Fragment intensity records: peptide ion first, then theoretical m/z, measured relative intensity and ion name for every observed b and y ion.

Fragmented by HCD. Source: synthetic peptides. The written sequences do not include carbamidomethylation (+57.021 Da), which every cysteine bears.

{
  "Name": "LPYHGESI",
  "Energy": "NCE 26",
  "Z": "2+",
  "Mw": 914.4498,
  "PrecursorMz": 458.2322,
  "MZ": [110.071, 132.102, 211.144, 219.134, 349.169, 392.685, 401.690, 511.266, 542.257, 568.288, 697.330, 705.320, 784.362, 802.373],
  "intensity": [2, 26, 8, 32, 4, 25, 85, 5, 10, 2, 23, 21, 45, 100],
  "assignment": ["imm. H", "y1+", "b2+", "y2+", "b6++", "b7++", "y7++", "b4+", "y5+", "b5+", "b6+", "y6+", "b7+", "y7+"]
}

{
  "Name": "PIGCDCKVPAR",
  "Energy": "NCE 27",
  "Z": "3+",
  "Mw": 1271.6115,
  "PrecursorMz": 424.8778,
  "MZ": [172.108, 175.119, 211.144, 221.642, 246.156, 268.166, 285.690, 343.209, 365.705, 416.178, 423.219, 428.196, 442.277, 465.712, 503.234, 531.745, 543.223, 570.372, 588.287, 703.254, 730.403, 831.349, 845.430],
  "intensity": [3, 10, 12, 1, 1, 2, 2, 75, 42, 2, 4, 3, 31, 7, 8, 100, 19, 8, 56, 6, 5, 5, 6],
  "assignment": ["y3++", "y1+", "b2+", "y4++", "y2+", "b3+", "y5++", "y3+", "y6++", "b7++", "y7++", "b4+", "y4+", "b8++", "y8++", "y9++", "b5+", "y5+", "y10++", "b6+", "y6+", "b7+", "y7+"]
}

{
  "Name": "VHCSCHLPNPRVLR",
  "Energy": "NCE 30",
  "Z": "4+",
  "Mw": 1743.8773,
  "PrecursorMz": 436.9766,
  "MZ": [175.119, 237.135, 284.512, 288.203, 320.716, 367.893, 377.738, 387.271, 391.147, 397.165, 421.236, 426.264, 447.689, 450.247, 482.806, 503.591, 549.277, 551.336, 631.351, 644.228, 674.867, 754.882, 781.287, 851.521],
  "intensity": [9, 13, 2, 2, 5, 4, 2, 1, 7, 2, 2, 100, 2, 4, 31, 25, 22, 12, 7, 3, 10, 9, 3, 2],
  "assignment": ["y1+", "b2+", "y7+++", "y2+", "y5++", "y9+++", "y6++", "y3+", "b6++", "b3+", "y10+++", "y7++", "b7++", "y11+++", "y8++", "y12+++", "y13+++", "y9++", "y10++", "b5+", "y11++", "y12++", "b6+", "y7+"]
}

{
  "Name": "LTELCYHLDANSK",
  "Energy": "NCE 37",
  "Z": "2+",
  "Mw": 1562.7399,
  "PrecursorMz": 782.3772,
  "MZ": [147.113, 215.139, 234.145, 344.182, 348.188, 392.701, 419.225, 457.266, 534.252, 554.248, 610.790, 647.336, 725.835, 784.395, 917.419, 947.458, 1030.503, 1107.489, 1145.530, 1216.567, 1220.573, 1349.615],
  "intensity": [41, 74, 75, 67, 19, 7, 58, 13, 78, 22, 20, 88, 7, 100, 25, 59, 6, 51, 7, 6, 28, 13],
  "assignment": ["y1+", "b2+", "y2+", "b3+", "y3+", "y7++", "y4+", "b4+", "y5+", "y9++", "y10++", "y6+", "y12++", "y7+", "b7+", "y8+", "b8+", "y9+", "b9+", "b10+", "y10+", "y11+"]
}